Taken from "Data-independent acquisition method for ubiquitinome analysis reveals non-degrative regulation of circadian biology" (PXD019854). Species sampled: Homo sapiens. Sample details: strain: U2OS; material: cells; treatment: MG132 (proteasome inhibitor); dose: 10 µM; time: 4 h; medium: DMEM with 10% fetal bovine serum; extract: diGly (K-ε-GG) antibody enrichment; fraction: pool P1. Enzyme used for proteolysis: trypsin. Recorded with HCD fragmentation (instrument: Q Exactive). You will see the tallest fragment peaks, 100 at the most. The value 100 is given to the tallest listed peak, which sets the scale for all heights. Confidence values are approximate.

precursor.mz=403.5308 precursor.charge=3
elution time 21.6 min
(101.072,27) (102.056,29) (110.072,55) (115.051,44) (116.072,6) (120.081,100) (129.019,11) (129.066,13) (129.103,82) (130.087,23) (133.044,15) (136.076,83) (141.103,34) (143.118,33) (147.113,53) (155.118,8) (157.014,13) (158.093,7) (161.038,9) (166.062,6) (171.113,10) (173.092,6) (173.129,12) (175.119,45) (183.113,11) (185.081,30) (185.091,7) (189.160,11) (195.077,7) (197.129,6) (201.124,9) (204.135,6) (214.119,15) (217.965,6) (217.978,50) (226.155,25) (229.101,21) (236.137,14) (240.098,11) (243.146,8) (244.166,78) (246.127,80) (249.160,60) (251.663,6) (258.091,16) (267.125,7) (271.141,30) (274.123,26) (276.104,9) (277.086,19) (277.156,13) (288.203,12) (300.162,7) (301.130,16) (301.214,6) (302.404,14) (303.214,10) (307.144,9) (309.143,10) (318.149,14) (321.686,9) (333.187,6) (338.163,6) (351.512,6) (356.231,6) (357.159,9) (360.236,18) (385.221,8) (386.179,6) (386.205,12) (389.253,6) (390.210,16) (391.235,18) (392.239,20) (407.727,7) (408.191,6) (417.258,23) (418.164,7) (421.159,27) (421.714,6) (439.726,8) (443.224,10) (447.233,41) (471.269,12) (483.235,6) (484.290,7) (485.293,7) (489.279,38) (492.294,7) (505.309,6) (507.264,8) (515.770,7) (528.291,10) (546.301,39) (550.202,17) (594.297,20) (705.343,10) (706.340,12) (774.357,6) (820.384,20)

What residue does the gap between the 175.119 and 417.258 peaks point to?
The difference is 242.139, which corresponds to lysine (K) with a diglycine remnant of ubiquitin, residue mass 242.138.

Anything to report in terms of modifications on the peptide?
Yes, the peptide bears carbamidomethylation on C1, oxidation on M3 and a diglycine remnant of ubiquitin on K7.

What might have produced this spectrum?
1. C(cam)IM(ox)EIEK(gg)R [0.99]

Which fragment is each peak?
246.127 a2, 175.119 y1, 546.301 y3, 102.056 imm E, 421.159 b3, 274.123 b2, 417.258 y2, 550.202 b4, 133.044 a1, 386.205 y5-NH3²⁺, 528.291 y3-H2O, 357.159 b3-CH4SO, 321.686 y4-NH3²⁺, 158.093 y1-NH3, 515.770 y7-H2O²⁺

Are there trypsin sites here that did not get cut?
None present.